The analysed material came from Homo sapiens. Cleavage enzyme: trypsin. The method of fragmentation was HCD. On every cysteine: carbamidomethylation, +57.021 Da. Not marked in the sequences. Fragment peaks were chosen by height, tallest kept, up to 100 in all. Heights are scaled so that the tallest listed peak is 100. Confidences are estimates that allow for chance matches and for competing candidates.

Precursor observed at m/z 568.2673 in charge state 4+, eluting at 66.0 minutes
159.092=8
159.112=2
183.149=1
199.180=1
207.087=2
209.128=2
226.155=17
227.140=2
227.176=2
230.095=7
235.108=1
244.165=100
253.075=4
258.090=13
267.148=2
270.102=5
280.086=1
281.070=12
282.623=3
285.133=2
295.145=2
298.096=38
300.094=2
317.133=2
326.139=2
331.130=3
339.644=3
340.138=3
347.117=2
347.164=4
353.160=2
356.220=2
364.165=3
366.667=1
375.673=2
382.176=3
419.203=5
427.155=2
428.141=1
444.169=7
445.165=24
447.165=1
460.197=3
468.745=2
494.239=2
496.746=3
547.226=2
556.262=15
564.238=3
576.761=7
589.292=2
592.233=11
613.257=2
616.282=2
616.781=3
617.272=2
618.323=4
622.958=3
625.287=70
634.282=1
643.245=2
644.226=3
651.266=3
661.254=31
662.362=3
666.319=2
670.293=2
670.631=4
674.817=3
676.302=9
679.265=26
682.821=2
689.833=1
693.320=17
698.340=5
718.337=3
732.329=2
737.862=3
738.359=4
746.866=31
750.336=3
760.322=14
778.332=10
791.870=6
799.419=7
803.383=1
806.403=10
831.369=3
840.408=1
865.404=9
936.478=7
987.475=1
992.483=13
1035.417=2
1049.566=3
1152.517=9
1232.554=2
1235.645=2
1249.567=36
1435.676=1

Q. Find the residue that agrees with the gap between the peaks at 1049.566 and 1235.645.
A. The two peaks differ by 186.079; this matches tryptophan (W), residue mass 186.079.

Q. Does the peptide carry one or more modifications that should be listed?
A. The answer is no.

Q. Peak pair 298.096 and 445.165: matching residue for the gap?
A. Observed 147.069, residue mass 147.068, matched to phenylalanine (F).

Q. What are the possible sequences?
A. CHFFSVPCWLHHRFDPK
Estimated probability: 99%

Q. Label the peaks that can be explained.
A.
- 159.092: Imm-W
- 226.155: y2-H2O
- 227.140: y2-NH3
- 230.095: internal PC-CO
- 235.108: internal FS
- 244.165: y2
- 258.090: internal PC
- 267.148: y6³⁺
- 270.102: a2
- 280.086: b2-H2O
- 285.133: internal HF
- 295.145: internal FF
- 298.096: b2
- 331.130: b5-H2O²⁺
- 340.138: b5²⁺
- 347.117: internal CW
- 364.165: internal FFS-H2O
- 382.176: internal FFS
- 419.203: internal RFD
- 427.155: b3-H2O
- 444.169: internal PCW
- 445.165: b3
- 460.197: internal CWL
- 468.745: y7²⁺
- 556.262: internal HRFD
- 564.238: a4
- 592.233: b4
- 618.323: y9²⁺
- 651.266: a5
- 661.254: b5-H2O
- 662.362: y5
- 676.302: b15³⁺
- 679.265: b5
- 689.833: y10-NH3²⁺
- 698.340: y10²⁺
- 737.862: y11-H2O²⁺
- 738.359: y11-NH3²⁺
- 746.866: y11²⁺
- 750.336: a6
- 760.322: b6-H2O
- 778.332: b6
- 799.419: y6
- 831.369: internal PCWLHH
- 936.478: y7
- 1035.417: b8
- 1049.566: y8
- 1235.645: y9

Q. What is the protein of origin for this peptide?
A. Napsin-A (NAPSA, O96009), residues 109 to 125.

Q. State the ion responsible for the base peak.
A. m/z 244.165 represents y2, namely the last 2 residues (PK), charge 1+.

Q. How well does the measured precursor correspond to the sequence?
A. Theoretical m/z = 568.2688, thus error = -2.7 ppm.